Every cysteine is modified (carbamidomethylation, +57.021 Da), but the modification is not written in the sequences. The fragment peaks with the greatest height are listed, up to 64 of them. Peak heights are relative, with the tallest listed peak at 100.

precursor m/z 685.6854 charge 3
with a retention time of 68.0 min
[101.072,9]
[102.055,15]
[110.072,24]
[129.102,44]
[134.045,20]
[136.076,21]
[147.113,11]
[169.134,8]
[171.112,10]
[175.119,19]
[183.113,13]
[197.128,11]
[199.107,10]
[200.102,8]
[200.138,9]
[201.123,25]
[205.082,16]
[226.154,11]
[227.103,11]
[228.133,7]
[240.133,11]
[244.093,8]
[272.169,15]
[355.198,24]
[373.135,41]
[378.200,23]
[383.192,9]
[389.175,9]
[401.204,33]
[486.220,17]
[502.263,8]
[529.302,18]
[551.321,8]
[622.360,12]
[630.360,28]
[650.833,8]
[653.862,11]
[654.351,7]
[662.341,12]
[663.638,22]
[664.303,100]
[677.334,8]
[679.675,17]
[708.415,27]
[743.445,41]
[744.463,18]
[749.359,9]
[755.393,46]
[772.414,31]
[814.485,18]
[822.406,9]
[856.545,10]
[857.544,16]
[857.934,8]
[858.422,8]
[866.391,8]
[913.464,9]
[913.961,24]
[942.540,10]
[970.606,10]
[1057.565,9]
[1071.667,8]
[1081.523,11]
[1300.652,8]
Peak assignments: 134.045 [y_1], 205.082 [y_2], 401.204 [y_4], 529.302 [y_5], 755.393 [y_7], 378.200 [y_7^2+], 226.154 [b_2], 630.360 [b_5], 743.445 [b_6], 814.485 [b_7], 942.540 [b_8], 1057.565 [b_9], 1300.652 [b_11], 650.833 [b_11^2+], 383.192 [y_4-H2O], 679.675 [p-H2O^3+], 355.198 [internal PEK], 502.263 [internal PYQL], 551.321 [internal PEKPV], 101.072 [imm. Q], 102.055 [imm. E], 136.076 [imm. Y]
Top candidate: KPYQLIAQDNEPEKPVAD
Conf.: 0.99
Could also be: none
Mods: none
Calculated monoisotopic mass: 2054.0320 Da
Precursor error: +1.1 ppm
Bond coverage: 11 of 17
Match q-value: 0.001
Protein match: Excitatory amino acid transporter 1 (Slc1a3, P56564)
Protein's organism: Mus musculus
Residues the ladder does not order: K1-P2, Y3-L5, N10-E11, P12-E13, P15-V16

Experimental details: Sample from Mus musculus. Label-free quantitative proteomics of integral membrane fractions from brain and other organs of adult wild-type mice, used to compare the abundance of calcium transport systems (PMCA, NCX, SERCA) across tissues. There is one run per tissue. Experimental condition: genotype: wild type; material: forebrain; extract: integral membrane fraction (carbonate-extracted); time: adult. Protease: trypsin.